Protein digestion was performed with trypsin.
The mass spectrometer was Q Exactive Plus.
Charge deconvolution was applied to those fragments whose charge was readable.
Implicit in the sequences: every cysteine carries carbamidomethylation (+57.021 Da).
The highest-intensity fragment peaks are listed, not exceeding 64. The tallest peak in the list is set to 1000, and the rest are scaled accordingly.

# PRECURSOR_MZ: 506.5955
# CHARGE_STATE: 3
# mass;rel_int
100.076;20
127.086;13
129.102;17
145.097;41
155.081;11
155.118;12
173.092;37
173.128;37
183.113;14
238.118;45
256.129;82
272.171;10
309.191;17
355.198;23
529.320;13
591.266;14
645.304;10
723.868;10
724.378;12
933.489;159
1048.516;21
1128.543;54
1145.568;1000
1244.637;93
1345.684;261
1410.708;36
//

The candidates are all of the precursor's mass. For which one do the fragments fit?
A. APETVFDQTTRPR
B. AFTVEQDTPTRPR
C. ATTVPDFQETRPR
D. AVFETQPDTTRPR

C

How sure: very high
Peak labels:
  1145.568 y9
  1345.684 y11
  933.489 y7
  1244.637 y10
  256.129 b3-H2O
  1128.543 y9-NH3
  145.097 a2
  173.092 b2
  355.198 b4-H2O
  1048.516 y8
  529.320 y4
  155.081 b2-H2O
  272.171 y2
  723.868 y12(2+)